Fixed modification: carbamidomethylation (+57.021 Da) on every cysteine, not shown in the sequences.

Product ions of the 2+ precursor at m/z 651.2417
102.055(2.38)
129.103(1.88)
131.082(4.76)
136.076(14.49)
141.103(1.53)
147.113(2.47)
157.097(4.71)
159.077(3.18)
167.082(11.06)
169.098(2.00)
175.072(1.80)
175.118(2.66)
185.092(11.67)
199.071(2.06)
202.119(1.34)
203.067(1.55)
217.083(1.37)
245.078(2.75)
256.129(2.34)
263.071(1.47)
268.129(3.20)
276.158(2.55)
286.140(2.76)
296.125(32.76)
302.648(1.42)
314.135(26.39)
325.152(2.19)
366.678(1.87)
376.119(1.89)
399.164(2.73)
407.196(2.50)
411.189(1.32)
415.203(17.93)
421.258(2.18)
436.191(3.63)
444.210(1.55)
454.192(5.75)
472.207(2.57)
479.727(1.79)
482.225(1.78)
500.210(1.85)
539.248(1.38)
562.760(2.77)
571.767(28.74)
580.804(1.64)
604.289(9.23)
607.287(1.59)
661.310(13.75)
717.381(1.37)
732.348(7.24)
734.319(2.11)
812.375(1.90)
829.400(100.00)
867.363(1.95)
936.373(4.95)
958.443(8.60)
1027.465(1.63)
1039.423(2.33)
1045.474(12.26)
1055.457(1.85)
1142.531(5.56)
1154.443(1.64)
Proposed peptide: M(ox)DGDTCSEGWK - 90%
Modifications: oxidation on M1; Error: -0.9 ppm; Explained intensity: 4%; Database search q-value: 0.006; Source protein: Transferrin receptor protein 1 (TFRC, Q90997); Protein's organism: Gallus gallus; Order not fixed by the main ion series: G3-D4, T5-W10
Annotated peaks: 147.113 -> y1 | 867.363 -> y7 | 1039.423 -> y9 | 1154.443 -> y10 | 263.071 -> b2 | 129.103 -> y1-H2O | 199.071 -> b2-CH4SO | 102.055 -> imm(E)

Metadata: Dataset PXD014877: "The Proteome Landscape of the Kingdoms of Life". Sample conditions: organism: Gallus gallus; fraction: high-pH fraction 7. Cleaved with trypsin. Instrument and fragmentation method: Q Exactive, HCD.